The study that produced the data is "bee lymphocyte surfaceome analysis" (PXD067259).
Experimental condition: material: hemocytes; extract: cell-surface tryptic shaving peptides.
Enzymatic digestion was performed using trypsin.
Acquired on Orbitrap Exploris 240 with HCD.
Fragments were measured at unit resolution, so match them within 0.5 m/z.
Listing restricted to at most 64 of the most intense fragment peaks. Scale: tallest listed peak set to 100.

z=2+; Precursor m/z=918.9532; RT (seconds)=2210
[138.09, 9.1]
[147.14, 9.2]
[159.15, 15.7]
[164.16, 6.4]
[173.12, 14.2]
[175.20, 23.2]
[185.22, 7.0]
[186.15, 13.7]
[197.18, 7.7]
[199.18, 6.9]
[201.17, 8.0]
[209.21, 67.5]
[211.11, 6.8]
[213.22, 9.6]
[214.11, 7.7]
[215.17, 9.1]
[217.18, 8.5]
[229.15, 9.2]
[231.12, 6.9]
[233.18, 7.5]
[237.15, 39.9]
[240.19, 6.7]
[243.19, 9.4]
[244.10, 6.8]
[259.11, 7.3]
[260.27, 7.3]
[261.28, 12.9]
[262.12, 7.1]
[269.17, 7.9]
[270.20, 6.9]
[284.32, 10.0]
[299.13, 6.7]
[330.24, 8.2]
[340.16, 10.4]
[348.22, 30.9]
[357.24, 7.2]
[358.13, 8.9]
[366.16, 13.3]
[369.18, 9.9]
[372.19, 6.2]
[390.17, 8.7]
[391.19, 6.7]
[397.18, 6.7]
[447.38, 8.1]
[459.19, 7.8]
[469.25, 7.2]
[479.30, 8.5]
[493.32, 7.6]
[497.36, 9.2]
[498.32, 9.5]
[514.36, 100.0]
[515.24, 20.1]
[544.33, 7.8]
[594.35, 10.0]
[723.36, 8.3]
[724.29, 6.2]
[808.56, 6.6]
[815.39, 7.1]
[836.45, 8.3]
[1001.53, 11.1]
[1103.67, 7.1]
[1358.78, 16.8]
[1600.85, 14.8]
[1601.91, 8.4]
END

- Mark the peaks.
  175.20: y_1
209.21: a_2
237.15: b_2
348.22: b_3-H2O
366.16: b_3
479.30: b_4
497.36: y_4-NH3
514.36: y_4
515.24: y_4 13C
594.35: b_5
723.36: b_6
808.56: a_7
815.39: y_7
836.45: b_7
1001.53: y_9
1358.78: y_12
1600.85: y_14
1601.91: y_14 13C

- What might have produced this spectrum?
  HVEIDEIADSVDPIER
How sure: confident
Other contenders: -

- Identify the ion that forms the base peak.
  m/z 514.36 is y_4: the last 4 residues (PIER), charge 1+.

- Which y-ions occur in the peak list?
  y1, y4, y7, y9, y12 and y14.

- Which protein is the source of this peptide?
  Nuclear pore complex protein Nup98-Nup96 (408335, A0A7M7MQ30), residues 1618 to 1633.

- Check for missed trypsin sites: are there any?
  Missed sites: 0.